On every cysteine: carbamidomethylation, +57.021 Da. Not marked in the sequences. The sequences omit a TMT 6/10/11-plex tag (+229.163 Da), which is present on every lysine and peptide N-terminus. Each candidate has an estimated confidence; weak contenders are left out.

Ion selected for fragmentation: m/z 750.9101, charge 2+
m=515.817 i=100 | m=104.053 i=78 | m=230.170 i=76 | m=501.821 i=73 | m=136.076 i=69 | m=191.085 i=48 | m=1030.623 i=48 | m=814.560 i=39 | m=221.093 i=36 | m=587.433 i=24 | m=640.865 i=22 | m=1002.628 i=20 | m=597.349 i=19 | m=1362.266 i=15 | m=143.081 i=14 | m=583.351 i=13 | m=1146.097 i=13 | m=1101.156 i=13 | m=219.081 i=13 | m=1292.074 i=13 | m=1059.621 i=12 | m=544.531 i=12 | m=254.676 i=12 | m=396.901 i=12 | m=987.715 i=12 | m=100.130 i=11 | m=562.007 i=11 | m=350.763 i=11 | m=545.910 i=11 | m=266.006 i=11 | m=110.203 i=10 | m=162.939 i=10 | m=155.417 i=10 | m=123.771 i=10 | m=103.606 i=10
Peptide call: KLNSEYSMA
Confidence in the match: probable
Molecular formula: C60[13C]8H111N13[15N]2O20S; Precursor error: -0.2 ppm; Explained intensity: 65%; Bonds covered: 5 of 8; Species: Homo sapiens; Cleavage: one end was not made by the enzyme; Order not shown by the fragments: L2-N3, S4-E5, M8-A9
Interpreted peaks: 221.09: y2 | 587.43: b1 | 814.56: b3 | 1030.62: b5 | 515.82: b5²⁺ | 597.35: b6²⁺ | 640.87: b7²⁺ | 1002.63: a5 | 191.09: int. SM-CO | 219.08: int. SM | 104.05: imm(M) | 136.08: imm(Y) | 230.17: whole tag

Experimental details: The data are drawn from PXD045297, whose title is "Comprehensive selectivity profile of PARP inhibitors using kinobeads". Source species: Homo sapiens. Digested with trypsin.